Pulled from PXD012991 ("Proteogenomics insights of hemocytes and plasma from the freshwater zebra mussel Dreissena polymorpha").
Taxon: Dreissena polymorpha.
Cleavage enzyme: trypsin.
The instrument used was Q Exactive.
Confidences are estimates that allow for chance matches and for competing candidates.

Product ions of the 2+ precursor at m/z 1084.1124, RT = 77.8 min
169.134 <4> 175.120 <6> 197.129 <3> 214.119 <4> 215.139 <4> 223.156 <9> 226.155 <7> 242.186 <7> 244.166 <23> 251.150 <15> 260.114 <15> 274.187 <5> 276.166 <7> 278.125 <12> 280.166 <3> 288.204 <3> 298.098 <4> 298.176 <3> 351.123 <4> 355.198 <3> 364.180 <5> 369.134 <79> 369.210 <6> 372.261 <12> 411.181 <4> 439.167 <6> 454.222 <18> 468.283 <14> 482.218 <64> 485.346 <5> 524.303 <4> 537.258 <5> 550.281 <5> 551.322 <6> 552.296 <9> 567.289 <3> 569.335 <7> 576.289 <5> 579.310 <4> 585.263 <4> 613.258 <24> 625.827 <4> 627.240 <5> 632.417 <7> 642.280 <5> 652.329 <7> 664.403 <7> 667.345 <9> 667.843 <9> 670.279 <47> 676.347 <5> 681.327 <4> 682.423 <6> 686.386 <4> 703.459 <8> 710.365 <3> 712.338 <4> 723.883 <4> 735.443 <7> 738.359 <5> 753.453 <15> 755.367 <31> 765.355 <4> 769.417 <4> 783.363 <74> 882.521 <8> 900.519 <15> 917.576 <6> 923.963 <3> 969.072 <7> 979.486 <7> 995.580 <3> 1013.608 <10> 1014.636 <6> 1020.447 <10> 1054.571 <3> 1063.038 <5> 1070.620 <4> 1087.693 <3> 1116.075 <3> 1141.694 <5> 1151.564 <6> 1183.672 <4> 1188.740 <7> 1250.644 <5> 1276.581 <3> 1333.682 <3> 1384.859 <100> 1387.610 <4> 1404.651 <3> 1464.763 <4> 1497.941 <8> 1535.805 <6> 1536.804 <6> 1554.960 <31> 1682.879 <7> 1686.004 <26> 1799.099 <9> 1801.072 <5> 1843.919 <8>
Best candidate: AC[Carbamidomethyl]HLMGLPVTAVTLAFLKPK - near certain
Modifications: carbamidomethylation on C2
Chemical formula: C100H167N25O24S2
Precursor mass error: +2.1 ppm
Explained intensity: 72%
Source protein: Myosin motor domain-containing protein (DPMN_026642, A0A9D4RDQ0)
Measured neutral mass: 2166.210 Da
Residues the ladder does not order: A1-H3, P8-V9, P19-K20
Matched peaks:
| m/z | ion |
|---|---|
| 244.17 | y2+ |
| 372.26 | y3+ |
| 485.35 | y4+ |
| 632.42 | y5+ |
| 703.46 | y6+ |
| 917.58 | y8+ |
| 1087.69 | y10+ |
| 1188.74 | y11+ |
| 1384.86 | y13+ |
| 1497.94 | y14+ |
| 1554.96 | y15+ |
| 1686.00 | y16+ |
| 1799.10 | y17+ |
| 369.13 | b3+ |
| 482.22 | b4+ |
| 613.26 | b5+ |
| 670.28 | b6+ |
| 783.36 | b7+ |
| 979.49 | b9+ |
| 1151.56 | b11+ |
| 576.29 | b11++ |
| 1250.64 | b12+ |
| 625.83 | b12++ |
| 676.35 | b13++ |
| 1464.76 | b14+ |
| 1535.81 | b15+ |
| 1682.88 | b16+ |
| 226.16 | y2-H2O+ |
| 351.12 | b3-H2O+ |
| 765.36 | b7-H2O+ |
| 567.29 | b11-H2O++ |
| 1333.68 | b13-H2O+ |
| 667.35 | b13-H2O++ |
| 723.88 | b14-H2O++ |
| 454.22 | a4+ |
| 585.26 | a5+ |
| 755.37 | a7+ |
| 169.13 | PV-CO internal |
| 197.13 | PV internal |
| 215.14 | TL internal |
| 223.16 | HL-CO internal |
| 242.19 | LK internal |
| 251.15 | HL internal |
| 280.17 | PVT-H2O internal |
| 298.10 | C[Carbamidomethyl]H internal |
| 298.18 | PVT internal |
| 411.18 | C[Carbamidomethyl]HL internal |
| 468.28 | PVTAV internal |
| 667.84 | b13-H2O++ isotope |
| 1536.80 | b15+ isotope |